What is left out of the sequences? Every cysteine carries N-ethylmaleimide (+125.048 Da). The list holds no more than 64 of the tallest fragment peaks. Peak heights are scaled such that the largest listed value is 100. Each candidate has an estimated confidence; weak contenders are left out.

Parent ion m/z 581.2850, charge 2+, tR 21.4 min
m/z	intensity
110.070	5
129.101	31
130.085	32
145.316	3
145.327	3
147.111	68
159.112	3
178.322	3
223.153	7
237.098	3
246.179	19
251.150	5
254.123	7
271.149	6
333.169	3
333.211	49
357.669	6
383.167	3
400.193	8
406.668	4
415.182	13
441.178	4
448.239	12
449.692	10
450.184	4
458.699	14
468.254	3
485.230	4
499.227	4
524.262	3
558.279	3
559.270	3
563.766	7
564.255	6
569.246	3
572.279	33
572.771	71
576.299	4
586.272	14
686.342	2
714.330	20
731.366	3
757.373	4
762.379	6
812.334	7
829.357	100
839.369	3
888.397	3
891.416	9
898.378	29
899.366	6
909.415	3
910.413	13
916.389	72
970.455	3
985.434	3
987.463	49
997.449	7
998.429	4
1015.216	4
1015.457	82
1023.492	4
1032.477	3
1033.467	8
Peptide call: NREWQDSVK 99%
Elemental formula: C49H76N16O17
Calculated monoisotopic mass: 1160.5574 Da
Precursor error: -1.7 ppm
Matched intensity: 88%
Precursor neutral mass: 1160.555 Da
Order not fixed by the main ion series: none
What each peak is:
  129.101 y1-18
  130.085 y1-17
  147.111 y1
  246.179 y2
  254.123 b2-17
  271.149 b2
  333.211 y3
  357.669 b5^2+
  383.167 b3-17
  400.193 b3
  406.668 b6-17^2+
  415.182 b6^2+
  448.239 y4
  449.692 b7-18^2+
  450.184 b7-17^2+
  458.699 b7^2+
  499.227 b8-18^2+
  524.262 y8^2+
  558.279 a4
  559.270 y5-17
  569.246 b4-17
  572.279 prec-18^2+
  572.771 prec-17^2+
  576.299 y5
  586.272 b4
  714.330 b5
  762.379 y6
  812.334 b6-17
  829.357 b6
  888.397 a7
  891.416 y7
  898.378 b7-18
  899.366 b7-17
  916.389 b7
  987.463 a8
  997.449 b8-18
  998.429 b8-17
  1015.457 b8

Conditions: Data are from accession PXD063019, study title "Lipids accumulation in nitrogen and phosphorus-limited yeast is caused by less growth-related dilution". Species in the dataset: Yarrowia lipolytica and Rhodotorula toruloides. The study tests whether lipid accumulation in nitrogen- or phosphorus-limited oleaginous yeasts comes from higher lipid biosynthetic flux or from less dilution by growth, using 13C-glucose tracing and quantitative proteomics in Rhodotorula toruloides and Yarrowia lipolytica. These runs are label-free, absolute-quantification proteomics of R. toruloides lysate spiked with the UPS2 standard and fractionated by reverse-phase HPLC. The digesting enzyme was trypsin. Peptide fragmentation: HCD.